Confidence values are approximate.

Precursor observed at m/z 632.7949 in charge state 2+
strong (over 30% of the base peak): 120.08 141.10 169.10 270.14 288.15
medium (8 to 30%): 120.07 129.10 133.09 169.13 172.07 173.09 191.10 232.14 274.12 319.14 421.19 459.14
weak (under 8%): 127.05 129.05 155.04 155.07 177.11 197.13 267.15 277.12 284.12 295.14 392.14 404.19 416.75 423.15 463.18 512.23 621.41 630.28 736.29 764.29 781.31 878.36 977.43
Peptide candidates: {"GNFFEDAPVPAT": "99%"}
Mods: none
Elemental formula: C58H81N13O19
Calculated monoisotopic mass: 1263.5772 Da
Precursor mass error: -1.5 ppm
Share of listed intensity explained: 78%
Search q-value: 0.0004
Protein match: Ribulose bisphosphate carboxylase/oxygenase activase, chloroplastic (Mp_3g03990, A0AAF6AX84)
Location: 434-445
Taxon: Marchantia polymorpha
Measured neutral mass: 1263.575 Da
Residues the ladder does not order: G1-N2, F4-A7
Assigned peaks:
120.07 → y1
120.08 → imm. F
141.10 → int. AP-CO
155.04 → b2-NH3
169.10 → int. AP
169.13 → int. PV-CO
172.07 → b2
173.09 → y2-H2O
191.10 → y2
197.13 → int. PV
267.15 → int. FF-CO
270.14 → y3-H2O
277.12 → int. FE
284.12 → int. DAP
288.15 → y3
295.14 → int. FF
319.14 → b3
392.14 → int. FED
463.18 → int. FEDA
764.29 → b7-NH3
781.31 → b7
878.36 → b8
977.43 → b9

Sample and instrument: Sample species: Marchantia polymorpha. Cleaved with trypsin. For these measurements the instrument was Orbitrap Exploris 480 and fragmentation was done by HCD.